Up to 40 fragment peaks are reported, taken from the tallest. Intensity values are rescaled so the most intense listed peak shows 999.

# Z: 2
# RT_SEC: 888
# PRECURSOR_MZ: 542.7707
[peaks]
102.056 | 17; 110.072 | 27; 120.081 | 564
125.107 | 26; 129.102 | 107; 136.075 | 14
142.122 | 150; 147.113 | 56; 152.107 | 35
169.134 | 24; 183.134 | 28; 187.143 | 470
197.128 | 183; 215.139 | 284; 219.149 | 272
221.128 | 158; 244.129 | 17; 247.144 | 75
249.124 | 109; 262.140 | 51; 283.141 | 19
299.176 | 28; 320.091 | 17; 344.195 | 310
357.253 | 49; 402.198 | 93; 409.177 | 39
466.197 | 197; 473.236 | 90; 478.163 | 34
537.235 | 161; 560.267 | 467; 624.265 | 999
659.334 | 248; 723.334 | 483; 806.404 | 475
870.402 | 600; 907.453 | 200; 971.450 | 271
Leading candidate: ITFVSAGM[Oxidation]DK, 0.99
Modified residues: oxidation on M8 | Calculated monoisotopic mass: 1083.5270 Da | Matched intensity: 94% | Bonds covered: 9 of 9 | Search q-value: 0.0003 | Neutral mass: 1083.527 Da | Stretches of unproven order: none
Peak labels:
120.081	imm F
129.102	y1-H2O
147.113	y1
187.143	a2
197.128	b2-H2O
215.139	b2
219.149	int FV-CO
221.128	int TF-CO
244.129	y2-H2O
247.144	int FV
249.124	int TF
262.140	y2
320.091	int GM[Oxidation]D
344.195	b3-H2O
402.198	y4-CH4SO
409.177	y3
466.197	y4
473.236	y5-CH4SO
537.235	y5
560.267	y6-CH4SO
624.265	y6
659.334	y7-CH4SO
723.334	y7
806.404	y8-CH4SO
870.402	y8
907.453	y9-CH4SO
971.450	y9

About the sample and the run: The digestion used trypsin.